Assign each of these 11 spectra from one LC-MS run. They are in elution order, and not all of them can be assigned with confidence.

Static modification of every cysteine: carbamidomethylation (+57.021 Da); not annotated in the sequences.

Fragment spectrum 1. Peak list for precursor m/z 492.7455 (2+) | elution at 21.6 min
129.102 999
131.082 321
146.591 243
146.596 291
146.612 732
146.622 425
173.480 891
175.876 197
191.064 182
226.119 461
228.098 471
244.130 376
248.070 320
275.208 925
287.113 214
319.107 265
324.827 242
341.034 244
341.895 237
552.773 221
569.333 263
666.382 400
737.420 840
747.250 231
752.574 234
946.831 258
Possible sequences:
  SCAYLDKK, 90%
Mass error: +1.9 ppm
Cleavages seen: 3 of 7
Precursor neutral mass: 983.476 Da
Fragment assignments: y1-H2O at 129.102; y2 at 275.208; y6 at 737.420; y5 at 666.382; b2 at 248.070; b3 at 319.107

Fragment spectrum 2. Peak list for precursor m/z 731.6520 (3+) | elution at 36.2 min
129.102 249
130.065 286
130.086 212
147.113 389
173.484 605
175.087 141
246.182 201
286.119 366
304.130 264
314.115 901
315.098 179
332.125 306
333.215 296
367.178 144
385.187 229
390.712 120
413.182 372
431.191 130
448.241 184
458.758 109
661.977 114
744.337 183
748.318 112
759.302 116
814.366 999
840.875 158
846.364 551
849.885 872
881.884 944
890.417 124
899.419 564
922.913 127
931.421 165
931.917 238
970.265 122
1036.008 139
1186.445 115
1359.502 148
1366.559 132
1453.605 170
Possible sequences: unassigned
Precursor neutral mass: 2191.934 Da

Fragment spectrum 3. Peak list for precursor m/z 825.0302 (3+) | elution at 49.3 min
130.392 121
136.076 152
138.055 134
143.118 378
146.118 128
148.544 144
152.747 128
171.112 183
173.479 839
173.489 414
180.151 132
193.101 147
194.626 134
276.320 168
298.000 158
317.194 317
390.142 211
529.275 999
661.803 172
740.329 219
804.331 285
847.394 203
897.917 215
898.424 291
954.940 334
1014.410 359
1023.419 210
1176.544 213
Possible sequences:
  GISCM(+15.99)NTTLSESPFKCDPDAAR, 90%
Mass error: -1.3 ppm
Cleavages seen: 9 of 21
Precursor neutral mass: 2472.069 Da
Fragment assignments: y5 at 529.275; a2 at 143.118; y17 2+ at 954.940; y3 at 317.194; y16 2+ 13C at 898.424; y7 at 804.331; y13 2+ at 740.329; y16 2+ at 897.917; y10 at 1176.544; y15 2+ at 847.394; b2 at 171.112

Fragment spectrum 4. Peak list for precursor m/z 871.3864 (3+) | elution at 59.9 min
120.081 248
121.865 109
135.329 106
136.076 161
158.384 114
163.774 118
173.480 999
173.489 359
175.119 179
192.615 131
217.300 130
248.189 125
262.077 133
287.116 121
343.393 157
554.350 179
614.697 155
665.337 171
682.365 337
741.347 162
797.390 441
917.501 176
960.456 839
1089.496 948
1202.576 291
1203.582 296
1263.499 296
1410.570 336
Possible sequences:
  APKEEADYEDDFLEYDQEHIR, 90%
Mass error: +0.9 ppm
Cleavages seen: 8 of 20
Precursor neutral mass: 2611.137 Da
Fragment assignments: y8 at 1089.496; y7 at 960.456; y6 at 797.390; y5 at 682.365; b12 at 1410.570; y9 13C at 1203.582; b11 at 1263.499; y9 at 1202.576; imm(F) at 120.081; y1 at 175.119; y5-NH3 at 665.337; b7 at 741.347; imm(Y) at 136.076

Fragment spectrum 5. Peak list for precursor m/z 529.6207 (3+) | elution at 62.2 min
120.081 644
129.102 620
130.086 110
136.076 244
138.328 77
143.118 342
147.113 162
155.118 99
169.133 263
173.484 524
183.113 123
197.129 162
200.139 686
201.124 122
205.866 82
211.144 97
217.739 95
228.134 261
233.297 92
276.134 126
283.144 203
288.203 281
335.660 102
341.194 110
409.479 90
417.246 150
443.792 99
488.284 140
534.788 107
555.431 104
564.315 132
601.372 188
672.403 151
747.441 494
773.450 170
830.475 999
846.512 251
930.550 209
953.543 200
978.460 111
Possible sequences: unidentified
Precursor neutral mass: 1585.840 Da

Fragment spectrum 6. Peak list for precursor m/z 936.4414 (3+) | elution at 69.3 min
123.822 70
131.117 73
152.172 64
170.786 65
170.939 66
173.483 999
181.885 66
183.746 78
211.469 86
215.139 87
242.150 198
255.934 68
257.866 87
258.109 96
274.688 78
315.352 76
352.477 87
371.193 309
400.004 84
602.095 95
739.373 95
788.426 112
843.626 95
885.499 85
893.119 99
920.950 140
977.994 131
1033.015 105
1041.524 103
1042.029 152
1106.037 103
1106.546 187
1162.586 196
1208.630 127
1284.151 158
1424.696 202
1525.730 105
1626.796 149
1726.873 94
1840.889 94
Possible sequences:
  QEVPVPGDGVEFPSSTGAEGQTGHPAEK, 45%
Precursor neutral mass: 2806.302 Da
Fragment assignments: b16 at 1626.796; b15 at 1525.730; b2 at 258.109; y7 at 739.373
Further peaks fit a co-eluting peptide: IQEIIEQLDVTTSEYEKEKLNER (3+), giving b2 at 242.150; b3 at 371.193; y6 at 788.426; y9 at 1208.630; y11 at 1424.696; y15 at 1840.889

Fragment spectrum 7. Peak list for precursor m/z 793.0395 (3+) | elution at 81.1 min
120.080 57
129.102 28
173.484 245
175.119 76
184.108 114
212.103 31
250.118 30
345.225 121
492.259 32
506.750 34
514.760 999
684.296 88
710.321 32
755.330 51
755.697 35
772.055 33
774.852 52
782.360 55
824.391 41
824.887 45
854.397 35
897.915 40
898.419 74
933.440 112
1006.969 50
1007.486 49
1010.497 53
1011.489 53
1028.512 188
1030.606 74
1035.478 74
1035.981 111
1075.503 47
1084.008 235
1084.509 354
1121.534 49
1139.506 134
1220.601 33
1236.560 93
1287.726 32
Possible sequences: unassigned
Precursor neutral mass: 2376.097 Da

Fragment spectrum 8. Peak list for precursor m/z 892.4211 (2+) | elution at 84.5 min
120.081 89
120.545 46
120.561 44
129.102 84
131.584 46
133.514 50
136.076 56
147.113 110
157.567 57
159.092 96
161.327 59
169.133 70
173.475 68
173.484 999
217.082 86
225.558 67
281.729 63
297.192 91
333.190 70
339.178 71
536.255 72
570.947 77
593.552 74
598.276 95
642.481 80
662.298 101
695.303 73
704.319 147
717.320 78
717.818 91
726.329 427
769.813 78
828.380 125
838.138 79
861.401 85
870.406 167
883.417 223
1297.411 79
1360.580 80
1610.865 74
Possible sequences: unknown
Precursor neutral mass: 1782.828 Da

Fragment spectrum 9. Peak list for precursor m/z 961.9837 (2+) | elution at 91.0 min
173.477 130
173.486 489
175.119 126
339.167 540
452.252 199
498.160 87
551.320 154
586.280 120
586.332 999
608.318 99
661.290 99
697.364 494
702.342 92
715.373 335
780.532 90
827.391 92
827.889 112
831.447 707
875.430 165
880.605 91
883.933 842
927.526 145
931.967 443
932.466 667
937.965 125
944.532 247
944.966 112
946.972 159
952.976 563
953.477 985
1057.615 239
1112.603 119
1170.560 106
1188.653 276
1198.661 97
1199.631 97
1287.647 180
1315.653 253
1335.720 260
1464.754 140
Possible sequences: none found
Precursor neutral mass: 1921.953 Da

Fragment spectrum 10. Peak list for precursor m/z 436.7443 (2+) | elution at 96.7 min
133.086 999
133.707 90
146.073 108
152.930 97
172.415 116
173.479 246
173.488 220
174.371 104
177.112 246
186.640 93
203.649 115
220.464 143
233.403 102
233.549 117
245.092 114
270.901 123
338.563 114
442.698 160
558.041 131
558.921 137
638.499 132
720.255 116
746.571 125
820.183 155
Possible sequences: no peptide assigned
Precursor neutral mass: 871.474 Da

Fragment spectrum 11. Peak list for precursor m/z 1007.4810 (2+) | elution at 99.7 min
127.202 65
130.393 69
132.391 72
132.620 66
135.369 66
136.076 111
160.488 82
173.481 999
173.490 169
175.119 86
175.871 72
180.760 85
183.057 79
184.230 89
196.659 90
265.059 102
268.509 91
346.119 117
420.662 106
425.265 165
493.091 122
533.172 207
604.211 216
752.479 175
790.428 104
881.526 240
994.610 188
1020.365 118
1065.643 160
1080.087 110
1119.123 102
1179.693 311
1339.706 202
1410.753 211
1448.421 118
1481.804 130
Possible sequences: not identified
Precursor neutral mass: 2012.947 Da

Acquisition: organism=Homo sapiens. The enzyme used for digestion was trypsin. Source instrument: Orbitrap Fusion.